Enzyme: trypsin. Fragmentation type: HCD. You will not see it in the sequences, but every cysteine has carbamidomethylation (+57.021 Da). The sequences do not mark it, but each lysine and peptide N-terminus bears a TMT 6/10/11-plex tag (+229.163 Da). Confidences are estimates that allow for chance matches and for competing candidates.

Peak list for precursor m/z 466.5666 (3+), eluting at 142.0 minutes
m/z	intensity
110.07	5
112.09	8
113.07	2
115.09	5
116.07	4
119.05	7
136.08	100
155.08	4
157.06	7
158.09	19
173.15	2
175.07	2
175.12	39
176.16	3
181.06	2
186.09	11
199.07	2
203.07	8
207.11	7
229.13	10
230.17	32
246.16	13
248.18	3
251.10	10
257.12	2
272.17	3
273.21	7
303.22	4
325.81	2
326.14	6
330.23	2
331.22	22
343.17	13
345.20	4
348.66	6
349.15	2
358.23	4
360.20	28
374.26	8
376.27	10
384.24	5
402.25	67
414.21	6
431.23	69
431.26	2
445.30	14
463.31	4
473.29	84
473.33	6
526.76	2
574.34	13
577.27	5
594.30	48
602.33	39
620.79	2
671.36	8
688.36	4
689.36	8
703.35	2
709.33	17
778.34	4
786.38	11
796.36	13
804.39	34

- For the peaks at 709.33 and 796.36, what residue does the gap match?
  The distance between the peaks is 87.03, which fits the residue mass of serine (S), 87.03.

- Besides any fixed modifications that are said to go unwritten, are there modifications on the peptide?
  Nope.

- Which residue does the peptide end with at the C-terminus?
  Arginine (R).

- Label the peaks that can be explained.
  y1 +R at 175.12 | y2 +A at 246.16 | y3 +N at 360.20 | y4 +A at 431.23 | y5 +Y at 594.30 | y6 +D at 709.33 | y7 +S at 796.36 | b1 +T at 331.22 | b2 +A at 402.25 | b3 +A at 473.29 | b4 +E at 602.33 | b5 +S at 689.36 | b6 +D at 804.39 | y1-NH3 at 158.09 | y2-NH3 at 229.13 | y3-NH3 at 343.17 | y4-NH3 at 414.21 | y5-NH3 at 577.27 | y7-H2O at 778.34 | b2-H2O at 384.24 | b5-H2O at 671.36 | b6-H2O at 786.38 | a1 at 303.22 | a2 at 374.26 | a3 at 445.30 | a4 at 574.34 | int(SD-CO) at 175.07 | int(AN) at 186.09 | int(SD) at 203.07 | int(ANA) at 257.12 | int(YAN) at 349.15 | Imm-R-NH3 at 112.09 | Imm-Y at 136.08 | intact tag at 230.17

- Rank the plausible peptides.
  TAAESDYANAR
How sure: 99%

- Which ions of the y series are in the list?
  y1, y2, y3, y4, y5, y6 and y7.